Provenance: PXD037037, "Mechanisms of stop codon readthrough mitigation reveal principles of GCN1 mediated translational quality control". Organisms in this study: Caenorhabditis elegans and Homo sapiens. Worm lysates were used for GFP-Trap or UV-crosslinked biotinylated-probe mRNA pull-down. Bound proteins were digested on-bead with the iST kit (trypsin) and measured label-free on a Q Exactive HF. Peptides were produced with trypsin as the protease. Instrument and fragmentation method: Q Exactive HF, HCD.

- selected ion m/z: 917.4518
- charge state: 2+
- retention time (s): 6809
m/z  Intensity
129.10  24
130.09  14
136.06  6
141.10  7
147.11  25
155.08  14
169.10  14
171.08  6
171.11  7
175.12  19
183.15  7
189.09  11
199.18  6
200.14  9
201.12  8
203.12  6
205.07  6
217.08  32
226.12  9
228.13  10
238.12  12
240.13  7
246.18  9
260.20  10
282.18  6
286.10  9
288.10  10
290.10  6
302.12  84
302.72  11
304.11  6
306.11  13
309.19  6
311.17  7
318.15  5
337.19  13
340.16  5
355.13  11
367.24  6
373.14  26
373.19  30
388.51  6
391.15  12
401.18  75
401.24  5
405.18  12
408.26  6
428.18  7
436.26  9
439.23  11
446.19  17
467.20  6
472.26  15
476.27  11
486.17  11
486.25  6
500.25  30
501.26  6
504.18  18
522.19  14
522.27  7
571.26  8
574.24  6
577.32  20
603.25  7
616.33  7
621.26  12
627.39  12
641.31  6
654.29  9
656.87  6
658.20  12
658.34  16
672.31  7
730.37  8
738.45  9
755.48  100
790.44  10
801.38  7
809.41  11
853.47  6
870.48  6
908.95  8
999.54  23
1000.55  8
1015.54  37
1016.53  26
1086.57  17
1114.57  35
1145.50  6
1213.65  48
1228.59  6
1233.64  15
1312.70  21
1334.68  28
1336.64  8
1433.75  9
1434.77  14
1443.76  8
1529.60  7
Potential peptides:
* TDSSMVVDEDPLRELK: very strong
Calculated monoisotopic mass: 1832.8826 Da
Error: +3.5 ppm
Cleavages seen: 10 of 15
From protein: Mitochondrial fission factor (mff-2, P91344)
Protein positions: 98-113
Organism: Caenorhabditis elegans
Observed mass: 1832.889 Da
Order not fixed by the main ion series: T1-D2, E9-D10, P11-E14
Annotated peaks: 147.11 [y1]; 260.20 [y2]; 755.48 [y6]; 999.54 [y8]; 1114.57 [y9]; 1213.65 [y10]; 1312.70 [y11]; 656.87 [y11^2+]; 1443.76 [y12]; 809.41 [y14^2+]; 217.08 [b2]; 304.11 [b3]; 391.15 [b4]; 522.19 [b5]; 621.26 [b6]; 129.10 [y1-H2O]; 130.09 [y1-NH3]; 738.45 [y6-NH3]; 853.47 [y7-NH3]; 286.10 [b3-H2O]; 373.14 [b4-H2O]; 504.18 [b5-H2O]; 189.09 [a2]; 288.10 [internal SSM-H2O]; 290.10 [internal DSS]; 306.11 [internal SSM]; 318.15 [internal SMV]; 367.24 [internal PLR]; 405.18 [internal SSMV]